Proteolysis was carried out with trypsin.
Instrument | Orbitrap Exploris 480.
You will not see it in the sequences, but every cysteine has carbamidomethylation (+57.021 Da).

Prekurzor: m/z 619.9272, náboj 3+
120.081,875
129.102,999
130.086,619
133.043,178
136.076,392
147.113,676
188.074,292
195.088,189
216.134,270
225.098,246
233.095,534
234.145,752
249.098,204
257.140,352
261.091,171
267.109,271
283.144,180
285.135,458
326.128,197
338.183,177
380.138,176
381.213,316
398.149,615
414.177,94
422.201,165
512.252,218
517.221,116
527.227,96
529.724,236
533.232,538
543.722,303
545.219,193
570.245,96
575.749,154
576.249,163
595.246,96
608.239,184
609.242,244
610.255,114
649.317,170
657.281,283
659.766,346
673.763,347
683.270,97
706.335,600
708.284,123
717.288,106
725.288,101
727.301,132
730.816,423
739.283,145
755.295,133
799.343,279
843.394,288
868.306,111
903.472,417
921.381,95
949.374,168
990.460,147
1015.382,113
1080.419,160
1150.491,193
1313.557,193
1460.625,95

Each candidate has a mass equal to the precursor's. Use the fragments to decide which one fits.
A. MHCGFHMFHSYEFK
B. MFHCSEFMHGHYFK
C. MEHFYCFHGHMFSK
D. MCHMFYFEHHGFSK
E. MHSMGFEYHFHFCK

Candidate C, MEHFYCFHGHMFSK. Matched b and y ions per candidate: 1 for A, 1 for B, 24 for C, 4 for D and 1 for E.

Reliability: 99%
Peaks accounted for: 120.081 = immonium F | 129.102 = y1-H2O+ | 130.086 = y1-NH3+ | 133.043 = immonium C(cam) | 136.076 = immonium Y | 147.113 = y1+ | 195.088 = int(HG) | 216.134 = y2-H2O+ | 233.095 = a2+ | 234.145 = y2+ | 249.098 = int(EH-H2O) | 257.140 = int(HF-CO) | 261.091 = b2+ | 267.109 = int(EH) | 285.135 = int(HF) | 326.128 = int(GHM) | 380.138 = b3-H2O+ | 381.213 = y3+ | 398.149 = b3+ | 414.177 = int(EHF) | 422.201 = y7++ | 512.252 = y4+ | 517.221 = a4+ | 533.232 = y12+++ | 545.219 = b4+ | 575.749 = y9++ | 576.249 = y13+++ | 649.317 = y5+ | 657.281 = y10++ | 673.763 = b10++ | 706.335 = y6+ | 708.284 = b5+ | 730.816 = y11++ | 739.283 = b11++ | 799.343 = y12++ | 843.394 = y7+ | 868.306 = b6+ | 990.460 = y8+ | 1015.382 = b7+ | 1150.491 = y9+ | 1313.557 = y10+ | 1460.625 = y11+